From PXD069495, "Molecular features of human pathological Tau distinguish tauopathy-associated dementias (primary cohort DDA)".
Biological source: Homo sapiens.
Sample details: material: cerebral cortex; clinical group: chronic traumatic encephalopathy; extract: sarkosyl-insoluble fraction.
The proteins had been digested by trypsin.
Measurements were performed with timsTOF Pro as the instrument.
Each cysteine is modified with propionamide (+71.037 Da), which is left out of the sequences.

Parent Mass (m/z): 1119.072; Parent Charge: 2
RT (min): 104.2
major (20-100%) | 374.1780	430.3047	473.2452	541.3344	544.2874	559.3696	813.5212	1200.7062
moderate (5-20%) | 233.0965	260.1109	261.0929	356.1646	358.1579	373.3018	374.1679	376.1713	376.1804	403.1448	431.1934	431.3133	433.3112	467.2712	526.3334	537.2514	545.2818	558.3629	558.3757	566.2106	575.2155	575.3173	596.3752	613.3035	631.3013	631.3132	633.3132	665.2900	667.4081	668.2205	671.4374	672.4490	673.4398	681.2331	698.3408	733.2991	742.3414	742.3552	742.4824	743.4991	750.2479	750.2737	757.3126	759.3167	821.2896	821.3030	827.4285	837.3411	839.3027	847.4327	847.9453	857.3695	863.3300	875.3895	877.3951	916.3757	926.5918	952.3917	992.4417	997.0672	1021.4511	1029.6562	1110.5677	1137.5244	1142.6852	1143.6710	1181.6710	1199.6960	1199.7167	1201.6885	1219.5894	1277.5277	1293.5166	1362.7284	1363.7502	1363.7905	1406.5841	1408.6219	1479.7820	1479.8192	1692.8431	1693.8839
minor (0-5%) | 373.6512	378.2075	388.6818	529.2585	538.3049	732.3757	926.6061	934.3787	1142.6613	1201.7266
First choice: (+27.99)-MTLVASEDYGDTLAAIQGLLK (90%)
PTMs: formylation on the N-terminus
Calculated monoisotopic mass: 2236.1297 Da
Bonds covered: 14 of 20
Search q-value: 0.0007
Taxon: Homo sapiens
Order not fixed by the main ion series: M1-T2, E7-D8, D11-T12, G18-K21
Interpreted peaks: 233.10 -> a2, 261.09 -> b2, 356.16 -> b3-H2O, 374.18 -> b3, 403.14 -> int ASED, 430.30 -> y4, 473.25 -> b4, 541.33 -> y5-NH3, 544.29 -> b5, 558.36 -> y5, 613.30 -> b6-H2O, 631.31 -> b6, 671.44 -> y6, 742.34 -> b7-H2O, 742.48 -> y7, 813.52 -> y8, 847.43 -> y16^2+, 857.37 -> b8-H2O, 875.39 -> b8, 926.61 -> y9, 1110.57 -> precursor-NH3^2+, 1142.69 -> y11, 1181.67 -> y12-H2O, 1199.70 -> y12, 1293.52 -> b12-H2O, 1693.88 -> y16